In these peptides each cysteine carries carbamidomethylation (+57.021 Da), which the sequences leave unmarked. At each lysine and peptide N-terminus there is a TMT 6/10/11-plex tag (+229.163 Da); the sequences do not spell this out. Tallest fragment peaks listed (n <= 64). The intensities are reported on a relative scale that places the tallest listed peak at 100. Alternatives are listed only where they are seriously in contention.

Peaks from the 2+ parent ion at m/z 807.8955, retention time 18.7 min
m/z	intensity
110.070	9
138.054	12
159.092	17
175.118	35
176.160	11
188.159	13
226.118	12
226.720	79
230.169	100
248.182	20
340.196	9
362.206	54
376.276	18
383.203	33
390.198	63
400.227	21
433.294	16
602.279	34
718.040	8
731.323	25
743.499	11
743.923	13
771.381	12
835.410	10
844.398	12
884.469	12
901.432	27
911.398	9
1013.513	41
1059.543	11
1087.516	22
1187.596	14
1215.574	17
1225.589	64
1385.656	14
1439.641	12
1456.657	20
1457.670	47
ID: CPDELGWQPQR 0.99
Modifications: only the fixed ones
Elemental formula: C67[13C]4H108N19[15N]O21S
Monoisotopic mass: 1613.7823 Da
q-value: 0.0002
Measured neutral mass: 1613.776 Da
Fragment matches:
110.070	9	?
138.054	12	?
159.092	17	imm. W
175.118	35	y1
176.160	11	?
188.159	13	?
226.118	12	int(QP)
226.720	79	?
230.169	100	intact tag
248.182	20	?
340.196	9	?
362.206	54	a1
376.276	18	?
383.203	33	y3-NH3
390.198	63	b1
400.227	21	y3
433.294	16	?
602.279	34	b3
718.040	8	?
731.323	25	b4
743.499	11	?
743.923	13	?
771.381	12	y6
835.410	10	?
844.398	12	b5
884.469	12	y7
901.432	27	b6
911.398	9	?
1013.513	41	y8
1059.543	11	?
1087.516	22	b7
1187.596	14	?
1215.574	17	b8
1225.589	64	y10
1385.656	14	?
1439.641	12	?
1456.657	20	?
1457.670	47	?

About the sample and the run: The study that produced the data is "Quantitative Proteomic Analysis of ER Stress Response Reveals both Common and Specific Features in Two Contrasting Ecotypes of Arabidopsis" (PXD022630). Organism(s): Arabidopsis thaliana. Sample conditions: material: whole seedlings. The enzyme used for digestion was trypsin. MS instrument: Q Exactive | fragmentation: HCD.